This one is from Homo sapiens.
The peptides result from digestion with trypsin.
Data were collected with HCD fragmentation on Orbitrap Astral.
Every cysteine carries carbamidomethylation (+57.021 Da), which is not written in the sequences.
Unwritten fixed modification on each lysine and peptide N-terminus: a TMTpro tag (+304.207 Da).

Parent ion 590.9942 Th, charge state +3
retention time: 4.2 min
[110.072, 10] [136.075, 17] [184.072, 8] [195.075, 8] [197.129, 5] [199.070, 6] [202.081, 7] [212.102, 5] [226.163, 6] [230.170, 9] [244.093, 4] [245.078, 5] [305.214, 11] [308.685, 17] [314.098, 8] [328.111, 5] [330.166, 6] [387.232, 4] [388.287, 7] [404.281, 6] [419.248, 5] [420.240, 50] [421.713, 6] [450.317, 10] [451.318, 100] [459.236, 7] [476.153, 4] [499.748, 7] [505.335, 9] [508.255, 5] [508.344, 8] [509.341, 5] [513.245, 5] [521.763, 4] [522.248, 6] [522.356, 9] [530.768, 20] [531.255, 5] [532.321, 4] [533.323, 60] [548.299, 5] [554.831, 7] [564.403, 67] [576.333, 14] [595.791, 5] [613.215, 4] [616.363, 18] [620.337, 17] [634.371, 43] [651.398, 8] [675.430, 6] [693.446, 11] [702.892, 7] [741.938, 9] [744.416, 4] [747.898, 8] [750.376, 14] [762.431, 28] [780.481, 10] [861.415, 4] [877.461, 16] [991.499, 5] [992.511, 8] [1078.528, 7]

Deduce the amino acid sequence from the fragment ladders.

Charge 3+ and m/z 590.9942 put the neutral mass of the precursor at 1769.961 Da.

y ions, from the C-terminus, starting at water plus a proton (19.018):
y1 451.318: +432.300 = K(+304.21)
y2 564.403: +113.085 = L/I
y3 693.446: +129.043 = E
y4 780.481: +87.035 = S
The last y ion falls 990.49 short of MH+, which corresponds to a gap that this step does not resolve

We read the b series from the N-terminus, starting from a proton (1.007):
b1 420.240: +419.233 = D with the terminal +304.21
b2 533.323: +113.083 = L/I
b3 634.371: +101.048 = T
b4 762.431: +128.060 = Q
b5 877.461: +115.030 = D
b6 991.499: +114.038 = N
b7 1078.528: +87.029 = S
The last b ion falls 674.43 short of MH+ minus water, which corresponds to a gap that this step does not resolve

The peptide assignment is DITQDNSELK, for which the calculated mass is 1769.966 Da. The mass differences alone cannot distinguish L from I.

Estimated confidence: high, 99%
Assignments: 451.318 is y1, 564.403 is y2, 533.323 is b2, 420.240 is b1, 634.371 is b3, 762.431 is b4, 616.363 is b3-H2O, 877.461 is b5, 693.446 is y3, 305.214 is intact tag, 780.481 is y4, 992.511 is y6-NH3, 184.072 is int(NS-H2O), 202.081 is int(NS), 1078.528 is b7, 675.430 is y3-H2O, 226.163 is y1++, 330.166 is int(SEL), 991.499 is b6, 244.093 is int(QD), 744.416 is b4-H2O